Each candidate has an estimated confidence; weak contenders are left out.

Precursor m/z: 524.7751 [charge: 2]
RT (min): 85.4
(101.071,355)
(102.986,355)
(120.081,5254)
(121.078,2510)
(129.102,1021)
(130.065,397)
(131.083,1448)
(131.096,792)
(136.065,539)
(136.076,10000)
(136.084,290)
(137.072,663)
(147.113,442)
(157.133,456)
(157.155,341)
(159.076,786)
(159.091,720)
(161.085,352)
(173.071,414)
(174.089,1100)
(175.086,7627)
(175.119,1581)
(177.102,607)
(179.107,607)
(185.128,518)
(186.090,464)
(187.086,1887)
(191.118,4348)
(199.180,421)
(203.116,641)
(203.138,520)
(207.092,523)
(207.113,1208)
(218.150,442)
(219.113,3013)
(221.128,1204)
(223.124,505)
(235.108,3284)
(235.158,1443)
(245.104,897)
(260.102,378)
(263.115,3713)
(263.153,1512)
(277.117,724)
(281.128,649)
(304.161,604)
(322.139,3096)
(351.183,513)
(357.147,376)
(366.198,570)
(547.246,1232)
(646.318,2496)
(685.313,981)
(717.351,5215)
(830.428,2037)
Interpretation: AFIAVNEER 0.99
Modifications: none
Chemical formula: C46H73N13O15
Mass error: +0.7 ppm
Share of listed intensity explained: 31%
Bonds covered: 6 of 8
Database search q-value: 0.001
Source protein: Uncharacterized protein (LOC112287866, A9TQZ0)
Position in protein: 433-441
Taxon: Physcomitrium patens
Neutral mass: 1047.536 Da
Interpreted peaks: y1 = 175.119 | y2 = 304.161 | y4 = 547.246 | y5 = 646.318 | y6 = 717.351 | y7 = 830.428 | b2 = 219.113 | a2 = 191.118 | Imm-F = 120.081

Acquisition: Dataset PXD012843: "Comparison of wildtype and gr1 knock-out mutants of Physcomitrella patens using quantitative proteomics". Origin (species): Physcomitrium patens. Recorded for this sample: material: protonema; treatment: low light; mixed genotypes: wild type background (plastid roGFP2 sensor line) and gr1 knockout. Proteolytic enzyme: trypsin. Mass spectrometer Q Exactive, fragmentation HCD.